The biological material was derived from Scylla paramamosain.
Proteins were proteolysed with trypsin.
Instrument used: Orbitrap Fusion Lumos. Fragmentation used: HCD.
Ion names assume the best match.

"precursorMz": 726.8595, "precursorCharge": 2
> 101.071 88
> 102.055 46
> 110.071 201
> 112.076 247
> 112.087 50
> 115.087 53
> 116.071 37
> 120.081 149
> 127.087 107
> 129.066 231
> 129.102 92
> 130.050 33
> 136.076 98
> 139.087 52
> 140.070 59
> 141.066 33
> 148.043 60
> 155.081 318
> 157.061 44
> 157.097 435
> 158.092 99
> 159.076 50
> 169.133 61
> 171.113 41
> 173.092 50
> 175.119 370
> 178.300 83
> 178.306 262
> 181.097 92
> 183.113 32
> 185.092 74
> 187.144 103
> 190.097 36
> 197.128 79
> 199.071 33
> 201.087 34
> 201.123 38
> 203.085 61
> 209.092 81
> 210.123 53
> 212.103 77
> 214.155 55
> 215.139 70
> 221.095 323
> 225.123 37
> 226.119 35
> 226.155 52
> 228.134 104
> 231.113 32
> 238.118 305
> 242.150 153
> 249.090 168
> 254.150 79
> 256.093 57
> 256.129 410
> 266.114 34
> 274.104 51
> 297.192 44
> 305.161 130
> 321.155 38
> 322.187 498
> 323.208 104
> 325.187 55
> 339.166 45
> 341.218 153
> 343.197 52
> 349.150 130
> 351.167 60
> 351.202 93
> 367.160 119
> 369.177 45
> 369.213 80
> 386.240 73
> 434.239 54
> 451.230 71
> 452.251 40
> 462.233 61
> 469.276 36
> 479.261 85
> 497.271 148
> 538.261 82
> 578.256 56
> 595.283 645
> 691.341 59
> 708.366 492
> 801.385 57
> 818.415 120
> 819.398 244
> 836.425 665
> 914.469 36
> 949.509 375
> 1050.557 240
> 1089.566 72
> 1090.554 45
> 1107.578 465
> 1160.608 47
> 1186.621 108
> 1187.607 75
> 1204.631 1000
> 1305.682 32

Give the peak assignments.
y1 +R 175.119
y2 +F 322.187
y3 +E 451.230
y4 +S 538.261
y5 +G 595.283
y6 +I 708.366
y7 +Q 836.425
y8 +I 949.509
y9 +T 1050.557
y10 +G 1107.578
y11 +P 1204.631
y12 +T 1305.682
b2 +M[+15.9949]T 249.090
y1-NH3 158.092
y2-NH3 305.161
y5-NH3 578.256
y6-NH3 691.341
y7-H2O 818.415
y7-NH3 819.398
y10-H2O 1089.566
y10-NH3 1090.554
y11-H2O 1186.621
y11-NH3 1187.607
b2-CH4SO 185.092
b4-CH4SO 339.166
a2 221.095
internal PG-CO 127.087
internal GT-H2O 141.066
internal PG 155.081
internal GT 159.076
internal IG 171.113
internal TI-CO 187.144
internal TI-H2O 197.128
internal IQ-CO 214.155
internal TI 215.139
internal TPG-H2O 238.118
internal IQ 242.150
internal GSE-H2O 256.093
internal TPG 256.129
internal GSE 274.104
internal TIQ-H2O 325.187
internal TIQ 343.197
internal PGTI 369.213
internal PGTIQ 497.271
immonium Q 101.071
immonium E 102.055
immonium R-NH3 112.087
immonium F 120.081

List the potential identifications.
{"M[+15.9949]TPGTIQIGSEFR": 0.99}

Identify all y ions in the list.
y1, y2, y3, y4, y5, y6, y7, y8, y9, y10, y11 and y12.

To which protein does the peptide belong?
Uncharacterized protein (D2DT08), residues 54 to 66.